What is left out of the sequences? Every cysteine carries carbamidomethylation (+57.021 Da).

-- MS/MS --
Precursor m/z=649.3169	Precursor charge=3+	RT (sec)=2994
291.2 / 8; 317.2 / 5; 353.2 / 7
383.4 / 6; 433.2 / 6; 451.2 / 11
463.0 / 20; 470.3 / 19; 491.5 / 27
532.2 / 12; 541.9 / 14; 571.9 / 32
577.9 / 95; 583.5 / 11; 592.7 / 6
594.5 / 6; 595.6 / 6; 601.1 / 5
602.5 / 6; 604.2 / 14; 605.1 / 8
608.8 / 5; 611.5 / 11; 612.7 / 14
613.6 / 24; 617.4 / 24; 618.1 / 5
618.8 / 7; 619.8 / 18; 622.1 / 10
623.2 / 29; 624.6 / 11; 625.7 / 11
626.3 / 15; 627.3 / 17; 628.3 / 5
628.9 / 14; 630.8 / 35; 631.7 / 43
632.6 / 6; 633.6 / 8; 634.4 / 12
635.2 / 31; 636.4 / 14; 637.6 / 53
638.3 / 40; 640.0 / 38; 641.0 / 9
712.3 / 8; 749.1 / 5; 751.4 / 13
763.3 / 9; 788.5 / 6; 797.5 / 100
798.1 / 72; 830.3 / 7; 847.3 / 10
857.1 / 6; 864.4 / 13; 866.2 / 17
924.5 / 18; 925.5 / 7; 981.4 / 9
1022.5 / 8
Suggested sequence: NTHPEALTTGPDELSHAR
Estimated probability: 0.99
Modified residues: none
Intensity explained: 39%
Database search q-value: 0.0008
Source protein: Polyphosphatidylinositol phosphatase INP52 (INP52, P50942)
Organism: Saccharomyces cerevisiae
Measured neutral mass: 1944.929 Da
Peak labels: 797.5 -> y15(2+), 577.9 -> y16(3+), 491.5 -> y9(2+), 463.0 -> y8(2+), 470.3 -> y4, 924.5 -> y8, 866.2 -> y16(2+), 541.9 -> y10(2+), 864.4 -> b8, 532.2 -> y15(3+), 583.5 -> y5 or y11-H2O(2+), 611.5 -> y17(3+), 847.3 -> b8-NH3, 981.4 -> y9, 763.3 -> b7, 712.3 -> y6, 1022.5 -> b10, 353.2 -> b3, 925.5 -> y8 iso1, 857.1 -> y16-H2O(2+), 788.5 -> y15-H2O(2+), 383.4 -> y3, 608.8 -> b12-H2O(2+), 749.1 -> y14(2+), 618.1 -> b12(2+)

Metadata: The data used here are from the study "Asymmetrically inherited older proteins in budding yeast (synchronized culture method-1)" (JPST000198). Organism: Saccharomyces cerevisiae. Conditions of this sample: material: daughter cells; treatment: alpha-factor synchronization; time: one cell cycle after G1 release; fraction: fraction 8. Proteins were digested with trypsin. Mass spectrometer used: LTQ Orbitrap. Fragment tolerance: 0.5 m/z.